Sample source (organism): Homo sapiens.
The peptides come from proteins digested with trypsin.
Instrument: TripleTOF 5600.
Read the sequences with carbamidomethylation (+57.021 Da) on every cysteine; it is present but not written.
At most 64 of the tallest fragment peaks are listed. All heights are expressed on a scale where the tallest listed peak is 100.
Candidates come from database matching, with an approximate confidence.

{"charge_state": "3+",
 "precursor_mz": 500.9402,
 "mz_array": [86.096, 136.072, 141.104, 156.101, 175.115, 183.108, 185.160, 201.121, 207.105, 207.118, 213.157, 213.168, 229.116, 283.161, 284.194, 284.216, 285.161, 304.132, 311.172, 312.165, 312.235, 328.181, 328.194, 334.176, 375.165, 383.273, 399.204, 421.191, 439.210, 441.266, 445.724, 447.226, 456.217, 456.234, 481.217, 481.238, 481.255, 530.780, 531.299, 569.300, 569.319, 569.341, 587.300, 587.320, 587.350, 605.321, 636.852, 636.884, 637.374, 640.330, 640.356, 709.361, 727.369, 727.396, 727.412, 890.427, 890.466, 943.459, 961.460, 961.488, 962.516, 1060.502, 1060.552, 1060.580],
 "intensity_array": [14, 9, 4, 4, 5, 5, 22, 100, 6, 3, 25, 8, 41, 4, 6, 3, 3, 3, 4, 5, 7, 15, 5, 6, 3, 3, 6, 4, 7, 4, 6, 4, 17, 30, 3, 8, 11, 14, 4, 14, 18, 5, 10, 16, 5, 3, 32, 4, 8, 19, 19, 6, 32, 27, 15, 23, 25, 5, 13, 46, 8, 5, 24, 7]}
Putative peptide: DIVLVAYSALGSHR
Assignment confidence: secure, 99%
Modifications: none
Calculated monoisotopic mass: 1499.8096 Da
Backbone bonds with an ion: 10 of 13
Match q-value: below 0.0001
Precursor neutral mass: 1499.799 Da
Order taken from the database: D1-I2, S12-R14
Labelled peaks: 86.096 imm L/I | 201.121 a2 | 213.157 internal-IV | 229.116 b2 | 284.194 internal-LVA | 285.161 y5++ | 312.165 y6-NH3++ | 328.181 b3 | 334.176 internal-VAY | 399.204 y3 | 439.210 y4-NH3 | 441.266 b4 | 445.724 y8++ | 456.234 y4 | 481.238 y9++ | 530.780 y10++ | 569.319 y5 | 587.320 y11++ | 636.852 y12++ | 640.356 y6 | 709.361 y7-H2O | 727.396 y7 | 943.459 y9-H2O | 961.488 y9 | 1060.552 y10